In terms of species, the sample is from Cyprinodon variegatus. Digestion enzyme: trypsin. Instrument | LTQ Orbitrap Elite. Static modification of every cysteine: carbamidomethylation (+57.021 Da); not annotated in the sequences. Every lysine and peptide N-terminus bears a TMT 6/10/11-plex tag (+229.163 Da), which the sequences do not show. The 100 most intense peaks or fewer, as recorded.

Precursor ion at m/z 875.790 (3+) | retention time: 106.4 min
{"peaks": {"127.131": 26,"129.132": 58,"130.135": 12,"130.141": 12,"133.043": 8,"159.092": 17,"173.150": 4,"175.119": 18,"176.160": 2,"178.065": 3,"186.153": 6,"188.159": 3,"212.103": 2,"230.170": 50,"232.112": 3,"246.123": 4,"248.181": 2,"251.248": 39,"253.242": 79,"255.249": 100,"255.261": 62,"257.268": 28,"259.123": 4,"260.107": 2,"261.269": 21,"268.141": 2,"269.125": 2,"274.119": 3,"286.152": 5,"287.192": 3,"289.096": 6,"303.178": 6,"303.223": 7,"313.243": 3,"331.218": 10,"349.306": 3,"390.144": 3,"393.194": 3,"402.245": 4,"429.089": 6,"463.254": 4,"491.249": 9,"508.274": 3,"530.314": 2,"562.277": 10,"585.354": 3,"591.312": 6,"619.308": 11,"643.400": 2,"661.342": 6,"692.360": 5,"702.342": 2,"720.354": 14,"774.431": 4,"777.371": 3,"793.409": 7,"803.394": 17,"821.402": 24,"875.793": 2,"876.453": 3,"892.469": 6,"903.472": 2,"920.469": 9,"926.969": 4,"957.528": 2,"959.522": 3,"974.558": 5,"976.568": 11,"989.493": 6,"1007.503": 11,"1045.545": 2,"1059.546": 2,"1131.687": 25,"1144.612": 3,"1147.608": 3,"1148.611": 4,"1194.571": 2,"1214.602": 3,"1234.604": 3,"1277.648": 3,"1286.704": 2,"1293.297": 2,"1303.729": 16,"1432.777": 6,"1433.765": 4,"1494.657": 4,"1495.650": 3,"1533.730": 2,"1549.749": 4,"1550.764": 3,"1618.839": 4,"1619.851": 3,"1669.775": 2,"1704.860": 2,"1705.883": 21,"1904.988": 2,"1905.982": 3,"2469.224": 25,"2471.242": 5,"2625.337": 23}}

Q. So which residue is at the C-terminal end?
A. Arginine, written R.

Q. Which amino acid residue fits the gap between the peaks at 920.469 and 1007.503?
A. A difference of 87.034 is observed; it matches serine (S), residue mass 87.032.

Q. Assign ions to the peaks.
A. y1 +R at 175.12, y2 +Q at 303.18, y3 +V at 402.25, y4 +C at 562.28, y5 +V at 661.34, y6 +L at 774.43, y7 +K at 1131.69, y9 +GD at 1303.73, y10 +E at 1432.78, y12 +SW at 1705.88, b1 +T at 331.22, b2 +C at 491.25, b3 +Q at 619.31, b4 +T at 720.35, b5 +T at 821.40, b6 +V at 920.47, b7 +S at 1007.50, y2-NH3 at 286.15, y9-NH3 at 1286.70, y16-NH3++ at 1059.55, b4-H2O at 702.34, b5-H2O at 803.39, b7-H2O at 989.49, a1 at 303.22, a2 at 463.25, a3 at 591.31, a4 at 692.36, a5 at 793.41, a6 at 892.47, prec+++ at 875.79, prec at 2625.34, internal CQT at 390.14, internal GDK at 530.31, internal GDKL at 643.40, C(cam) immonium at 133.04, W immonium at 159.09, whole tag at 230.17, reporter ion at 127.13, reporter ion at 129.13, reporter ion at 130.14, reporter ion at 130.14

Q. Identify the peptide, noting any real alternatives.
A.
1) TCQTTVSWEGDKLVCVQR | 0.99

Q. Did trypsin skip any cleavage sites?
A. Missed cleavages: 1; C-terminal to K12.

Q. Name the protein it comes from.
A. Cellular retinoic acid-binding protein 1 (A0A3Q2C6M3), residues 85 to 102.

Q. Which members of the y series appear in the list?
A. y1, y2, y3, y4, y5, y6, y7, y9, y10 and y12.

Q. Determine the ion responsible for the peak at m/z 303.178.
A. That peak, m/z 303.178, is y2: the last 2 residues (QR), charge 1+.